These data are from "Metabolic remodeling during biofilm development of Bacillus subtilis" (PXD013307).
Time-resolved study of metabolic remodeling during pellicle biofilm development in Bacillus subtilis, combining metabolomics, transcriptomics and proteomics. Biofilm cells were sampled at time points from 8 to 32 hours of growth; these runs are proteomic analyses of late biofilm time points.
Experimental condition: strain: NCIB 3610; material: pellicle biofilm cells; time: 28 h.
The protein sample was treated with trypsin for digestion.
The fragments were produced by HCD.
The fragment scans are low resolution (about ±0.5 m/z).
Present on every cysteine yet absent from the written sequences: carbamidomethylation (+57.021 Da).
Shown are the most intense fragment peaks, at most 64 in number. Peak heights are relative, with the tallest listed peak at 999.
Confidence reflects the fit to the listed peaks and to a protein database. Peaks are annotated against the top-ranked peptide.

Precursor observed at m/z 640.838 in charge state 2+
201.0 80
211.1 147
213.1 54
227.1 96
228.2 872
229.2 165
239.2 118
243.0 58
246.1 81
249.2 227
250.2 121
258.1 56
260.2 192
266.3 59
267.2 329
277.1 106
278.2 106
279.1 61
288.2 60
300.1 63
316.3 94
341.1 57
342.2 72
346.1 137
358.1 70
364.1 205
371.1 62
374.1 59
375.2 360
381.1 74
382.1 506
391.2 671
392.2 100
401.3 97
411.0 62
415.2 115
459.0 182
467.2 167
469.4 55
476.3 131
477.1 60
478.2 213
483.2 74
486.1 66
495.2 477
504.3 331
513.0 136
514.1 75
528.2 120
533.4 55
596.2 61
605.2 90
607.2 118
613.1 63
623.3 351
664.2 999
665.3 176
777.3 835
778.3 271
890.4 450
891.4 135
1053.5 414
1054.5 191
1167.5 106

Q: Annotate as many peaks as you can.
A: y2 = 246.1, y4 = 478.2, y5 = 607.2, y6 = 664.2, y7 = 777.3, y8 = 890.4, y9 = 1053.5, y10 = 1167.5, b3 = 391.2, b4 = 504.3, b2-NH3 = 211.1, b3-NH3 = 374.1, b4-H2O = 486.1, a4 = 476.3, b2 or y2-H2O = 228.2, b3 isotope = 392.2, y6 isotope = 665.3, y7 isotope = 778.3, y8 isotope = 891.4, y9 isotope = 1054.5

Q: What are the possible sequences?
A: INYLIGETMAR
Match probability: 0.99

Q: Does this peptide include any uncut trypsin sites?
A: There are none.

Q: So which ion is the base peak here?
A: m/z 664.2 is y6: the last 6 residues (GETMAR), charge 1+.

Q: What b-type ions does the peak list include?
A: b3 and b4.

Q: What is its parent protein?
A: Sporulation kinase D (kinD, O31671), residues 62 to 72.